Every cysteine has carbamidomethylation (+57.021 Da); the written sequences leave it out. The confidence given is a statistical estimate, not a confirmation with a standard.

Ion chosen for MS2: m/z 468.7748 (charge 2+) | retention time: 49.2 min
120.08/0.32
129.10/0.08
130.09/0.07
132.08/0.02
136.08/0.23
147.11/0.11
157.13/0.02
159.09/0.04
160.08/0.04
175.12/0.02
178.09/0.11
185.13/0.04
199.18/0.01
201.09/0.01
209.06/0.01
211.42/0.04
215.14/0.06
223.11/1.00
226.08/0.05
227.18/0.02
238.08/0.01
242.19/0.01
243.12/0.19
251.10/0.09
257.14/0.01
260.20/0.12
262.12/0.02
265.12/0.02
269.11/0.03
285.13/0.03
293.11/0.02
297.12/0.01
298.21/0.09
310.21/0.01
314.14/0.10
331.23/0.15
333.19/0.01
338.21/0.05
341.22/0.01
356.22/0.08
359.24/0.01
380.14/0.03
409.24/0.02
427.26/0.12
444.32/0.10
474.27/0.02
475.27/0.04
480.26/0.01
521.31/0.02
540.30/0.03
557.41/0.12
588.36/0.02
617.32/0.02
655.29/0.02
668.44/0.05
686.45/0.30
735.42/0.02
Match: SYEIIALK
Probability: 99%
Precursor mass error: +2.4 ppm; Explained intensity: 68%; Backbone bonds with an ion: 6 of 7; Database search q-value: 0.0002; Source protein: Transcription elongation factor GreA (greA, Q57C09); Protein positions: 148-155; Measured neutral mass: 935.535 Da; Stretches of unproven order: S1-Y2
Annotation:
- y1+, 147.11
- y2+, 260.20
- y3+, 331.23
- y4+, 444.32
- y5+, 557.41
- y6+, 686.45
- b2+, 251.10
- b3+, 380.14
- y1-H2O+, 129.10
- y1-NH3+, 130.09
- y2-H2O+, 242.19
- y6-H2O+, 668.44
- a2+, 223.11
- internal-IA-CO, 157.13
- internal-IA, 185.13
- internal-II-CO, 199.18
- internal-II, 227.18
- internal-YE-CO, 265.12
- internal-YE, 293.11
- internal-IIA, 298.21
- internal-EII-H2O, 338.21
- internal-EII, 356.22
- internal-EIIA, 427.26
- imm. Y, 136.08

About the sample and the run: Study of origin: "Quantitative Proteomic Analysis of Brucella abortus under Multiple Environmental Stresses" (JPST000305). Taxonomy: Brucella abortus. Recorded for this sample: strain: 104-M; material: cells. The protease here was trypsin. Instrument of acquisition: Q Exactive.